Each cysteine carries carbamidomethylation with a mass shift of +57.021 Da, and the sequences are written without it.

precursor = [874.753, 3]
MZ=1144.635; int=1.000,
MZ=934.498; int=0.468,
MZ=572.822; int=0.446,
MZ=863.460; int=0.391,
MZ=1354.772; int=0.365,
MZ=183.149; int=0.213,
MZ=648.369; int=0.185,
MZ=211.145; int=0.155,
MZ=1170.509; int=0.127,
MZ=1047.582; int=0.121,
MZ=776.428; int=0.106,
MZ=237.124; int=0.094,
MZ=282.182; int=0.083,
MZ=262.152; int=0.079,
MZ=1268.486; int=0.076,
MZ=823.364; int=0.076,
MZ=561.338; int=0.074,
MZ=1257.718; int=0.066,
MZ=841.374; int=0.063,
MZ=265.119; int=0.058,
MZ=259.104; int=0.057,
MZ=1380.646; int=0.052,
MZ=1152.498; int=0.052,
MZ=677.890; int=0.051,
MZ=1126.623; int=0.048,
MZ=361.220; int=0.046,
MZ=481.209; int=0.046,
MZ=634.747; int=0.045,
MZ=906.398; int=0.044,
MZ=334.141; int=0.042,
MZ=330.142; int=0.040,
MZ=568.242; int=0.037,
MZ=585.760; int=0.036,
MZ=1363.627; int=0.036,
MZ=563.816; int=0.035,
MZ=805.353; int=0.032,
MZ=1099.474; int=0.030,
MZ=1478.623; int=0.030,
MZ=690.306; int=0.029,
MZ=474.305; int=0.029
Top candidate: TYS[+79.9663]FSSSVSGNAPLPLASQSSLVSR
Certainty: very low
Alternative assignments: TYSFSSS[+79.9663]VSGNAPLPLASQSSLVSR - very low; TYSFSS[+79.9663]SVSGNAPLPLASQSSLVSR - very low; TYSFS[+79.9663]SSVSGNAPLPLASQSSLVSR - very low
Too few site-determining ions to place the modification firmly.
Neutral mass: 2621.237 Da
Assigned peaks under the best match: 262.152 [y2] | 361.220 [y3] | 474.305 [y4] | 561.338 [y5] | 648.369 [y6] | 776.428 [y7] | 863.460 [y8] | 934.498 [y9] | 1047.582 [y10] | 1144.635 [y11] | 572.822 [y11++] | 1257.718 [y12] | 1354.772 [y13] | 677.890 [y13++] | 265.119 [b2] | 1268.486 [b12] | 1478.623 [b14] | 1126.623 [y11-H2O] | 563.816 [y11-H2O++] | 334.141 [b3-H3PO4] | 481.209 [b4-H3PO4] | 568.242 [b5-H3PO4] | 841.374 [b8-H3PO4] | 1099.474 [b11-H3PO4] | 1170.509 [b12-H3PO4] | 1380.646 [b14-H3PO4] | 237.124 [a2] | 183.149 [PL-CO internal] | 211.145 [PL internal] | 259.104 [SGN internal] | 282.182 [APL internal] | 330.142 [SGNA internal]

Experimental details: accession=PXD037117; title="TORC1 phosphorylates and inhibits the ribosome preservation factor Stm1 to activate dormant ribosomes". Species in the dataset: Saccharomyces cerevisiae and Homo sapiens. Experimental condition: extract: phosphopeptides (Fe(III)-IMAC enrichment). The peptides were measured on Orbitrap Fusion Lumos.